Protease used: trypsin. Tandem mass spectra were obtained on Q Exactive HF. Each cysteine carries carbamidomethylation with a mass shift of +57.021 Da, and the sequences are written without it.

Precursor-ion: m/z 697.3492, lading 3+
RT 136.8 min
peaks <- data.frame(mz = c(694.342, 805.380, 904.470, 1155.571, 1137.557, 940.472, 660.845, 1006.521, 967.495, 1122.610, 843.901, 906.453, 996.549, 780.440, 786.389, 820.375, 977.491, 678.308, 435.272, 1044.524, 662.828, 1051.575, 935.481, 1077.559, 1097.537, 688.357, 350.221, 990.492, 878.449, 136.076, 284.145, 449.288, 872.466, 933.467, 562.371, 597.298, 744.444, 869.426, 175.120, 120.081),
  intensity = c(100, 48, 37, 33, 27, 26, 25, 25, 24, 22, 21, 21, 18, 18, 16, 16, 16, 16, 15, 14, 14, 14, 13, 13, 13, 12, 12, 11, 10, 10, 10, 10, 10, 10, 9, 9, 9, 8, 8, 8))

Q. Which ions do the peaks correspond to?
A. {"imm. Y": 136.076, "b3": 350.221, "b4": 449.288, "b5": 562.371, "y5": 597.298, "y6": 694.342, "b6": 780.440, "y7-NH3": 805.380, "y8": 935.481, "b7": 940.472, "b9-H2O": 1137.557, "b9": 1155.571}

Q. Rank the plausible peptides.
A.
1. VHLVLW[Dioxidation]CSQLQPGETYK - highly likely

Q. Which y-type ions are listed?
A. y5, y6 and y8.